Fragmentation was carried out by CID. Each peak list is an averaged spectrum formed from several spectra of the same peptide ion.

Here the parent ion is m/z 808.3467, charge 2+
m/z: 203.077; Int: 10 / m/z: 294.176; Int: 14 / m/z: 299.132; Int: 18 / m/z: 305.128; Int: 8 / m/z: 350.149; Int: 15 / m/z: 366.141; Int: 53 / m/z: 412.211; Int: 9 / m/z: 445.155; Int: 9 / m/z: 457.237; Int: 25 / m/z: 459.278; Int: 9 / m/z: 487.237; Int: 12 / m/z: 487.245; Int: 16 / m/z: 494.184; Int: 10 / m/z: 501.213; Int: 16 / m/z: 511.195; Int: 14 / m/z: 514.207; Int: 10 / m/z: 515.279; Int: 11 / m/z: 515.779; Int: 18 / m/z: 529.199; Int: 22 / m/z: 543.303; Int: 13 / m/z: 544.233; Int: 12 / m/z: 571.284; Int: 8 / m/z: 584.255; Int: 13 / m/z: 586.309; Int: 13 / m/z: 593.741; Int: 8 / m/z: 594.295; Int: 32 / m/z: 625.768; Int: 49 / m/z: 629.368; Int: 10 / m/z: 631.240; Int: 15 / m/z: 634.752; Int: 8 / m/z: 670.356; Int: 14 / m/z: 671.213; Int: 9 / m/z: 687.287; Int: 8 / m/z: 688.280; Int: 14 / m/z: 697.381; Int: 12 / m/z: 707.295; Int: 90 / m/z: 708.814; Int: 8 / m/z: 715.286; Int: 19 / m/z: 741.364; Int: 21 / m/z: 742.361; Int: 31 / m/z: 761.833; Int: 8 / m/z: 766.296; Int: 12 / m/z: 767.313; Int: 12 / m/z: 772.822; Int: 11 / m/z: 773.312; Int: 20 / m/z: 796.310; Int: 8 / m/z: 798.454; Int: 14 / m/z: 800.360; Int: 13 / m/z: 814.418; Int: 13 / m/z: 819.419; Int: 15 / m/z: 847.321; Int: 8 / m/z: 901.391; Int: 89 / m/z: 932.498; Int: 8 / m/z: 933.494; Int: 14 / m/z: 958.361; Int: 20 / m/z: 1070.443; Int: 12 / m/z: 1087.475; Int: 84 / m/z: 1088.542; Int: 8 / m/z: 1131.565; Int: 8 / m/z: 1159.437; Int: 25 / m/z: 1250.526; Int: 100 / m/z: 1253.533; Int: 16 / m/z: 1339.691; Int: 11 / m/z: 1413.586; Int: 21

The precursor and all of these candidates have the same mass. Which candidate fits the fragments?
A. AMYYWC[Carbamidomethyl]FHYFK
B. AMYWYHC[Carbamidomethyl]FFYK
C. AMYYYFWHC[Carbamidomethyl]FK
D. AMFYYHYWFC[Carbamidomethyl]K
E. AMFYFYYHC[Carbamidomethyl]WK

Best fit: A

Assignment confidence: 99%
Peak annotations: 294.176 is y2 +FK, 457.237 is y3 +Y, 594.295 is y4 +H, 741.364 is y5 +F, 901.391 is y6 +C[Carbamidomethyl], 1087.475 is y7 +W, 544.233 is y7²⁺, 1250.526 is y8 +Y, 625.768 is y8²⁺, 1413.586 is y9 +Y, 707.295 is y9²⁺, 772.822 is y10²⁺ +M, 203.077 is b2 +AM, 366.141 is b3 +Y, 529.199 is b4 +Y, 715.286 is b5 +W, 1159.437 is b8 +C[Carbamidomethyl]FH, 1070.443 is y7-NH3, 511.195 is b4-H2O, 501.213 is a4, 687.287 is a5, 350.149 is int YW, 445.155 is int C[Carbamidomethyl]FH, 494.184 is int WC[Carbamidomethyl]F, 631.240 is int WC[Carbamidomethyl]FH